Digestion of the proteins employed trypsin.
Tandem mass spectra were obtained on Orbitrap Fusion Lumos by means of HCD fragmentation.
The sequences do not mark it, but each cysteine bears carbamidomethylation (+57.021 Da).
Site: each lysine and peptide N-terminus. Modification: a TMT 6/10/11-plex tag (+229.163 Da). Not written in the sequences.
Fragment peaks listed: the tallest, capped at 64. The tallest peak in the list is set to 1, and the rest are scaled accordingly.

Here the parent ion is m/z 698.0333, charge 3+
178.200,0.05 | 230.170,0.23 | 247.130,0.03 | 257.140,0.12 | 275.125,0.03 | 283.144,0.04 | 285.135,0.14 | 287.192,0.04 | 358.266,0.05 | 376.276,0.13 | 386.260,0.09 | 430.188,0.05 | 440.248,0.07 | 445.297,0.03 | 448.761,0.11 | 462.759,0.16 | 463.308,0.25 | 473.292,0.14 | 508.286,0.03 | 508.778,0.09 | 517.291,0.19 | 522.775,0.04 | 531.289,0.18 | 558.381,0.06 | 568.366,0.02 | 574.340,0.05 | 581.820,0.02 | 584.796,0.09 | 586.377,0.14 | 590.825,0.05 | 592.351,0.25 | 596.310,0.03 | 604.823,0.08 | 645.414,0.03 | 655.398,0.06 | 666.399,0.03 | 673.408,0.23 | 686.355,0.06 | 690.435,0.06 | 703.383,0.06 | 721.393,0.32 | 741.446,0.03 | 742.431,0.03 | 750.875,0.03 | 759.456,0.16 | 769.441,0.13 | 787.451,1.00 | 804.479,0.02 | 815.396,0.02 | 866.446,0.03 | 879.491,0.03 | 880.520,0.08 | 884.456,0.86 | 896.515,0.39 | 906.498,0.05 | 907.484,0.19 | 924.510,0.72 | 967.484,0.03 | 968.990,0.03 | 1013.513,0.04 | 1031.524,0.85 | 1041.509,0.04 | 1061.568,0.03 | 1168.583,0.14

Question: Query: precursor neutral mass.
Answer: 2091.078 Da, from (m/z − 1.00728) × 3.

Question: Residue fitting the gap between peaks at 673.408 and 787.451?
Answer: That is a gap of 114.043, so it matches asparagine (N) (residue mass 114.043).

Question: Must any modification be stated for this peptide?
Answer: Nope.

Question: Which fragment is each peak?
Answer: 787.451 b6, 884.456 y5, 1031.524 y6, 924.510 b7, 896.515 a7, 721.393 y4, 463.308 y2, 592.351 y3, 673.408 b5, 230.170 tag ion, 907.484 b7-NH3, 531.289 b8²⁺, 759.456 a6, 462.759 b7²⁺, 473.292 b3, 586.377 b4, 285.135 int(HF), 1168.583 y7, 769.441 b6-H2O, 376.276 y1, 257.140 int(HF-CO), 584.796 y7²⁺, 386.260 b2, 604.823 b9²⁺, 655.398 b5-H2O, 703.383 y4-H2O, 558.381 a4, 686.355 b10²⁺, 574.340 y3-H2O, 906.498 b7-H2O, 358.266 a2, 287.192 b1, 1013.513 y6-H2O, 522.775 b8-NH3²⁺, 866.446 y5-H2O, 645.414 a5, 596.310 b9-NH3²⁺, 247.130 int(HH-CO), 750.875 b11²⁺, 1061.568 b8, 275.125 int(HH), 445.297 a3, 568.366 b4-H2O, 815.396 b12²⁺

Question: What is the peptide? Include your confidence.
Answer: GVSLSNHHFYEESK [0.99]

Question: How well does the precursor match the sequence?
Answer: A theoretical m/z of 698.0336 puts the error at -0.5 ppm.

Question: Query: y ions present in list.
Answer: y1, y2, y3, y4, y5, y6 and y7.

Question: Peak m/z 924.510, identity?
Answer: The peak at m/z 924.510 is the ion b7, which here means the first 7 residues (GVSLSNH), charge 1+.

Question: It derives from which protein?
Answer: Glucosidase 2 subunit beta (Prkcsh, O08795), residues 22 to 35.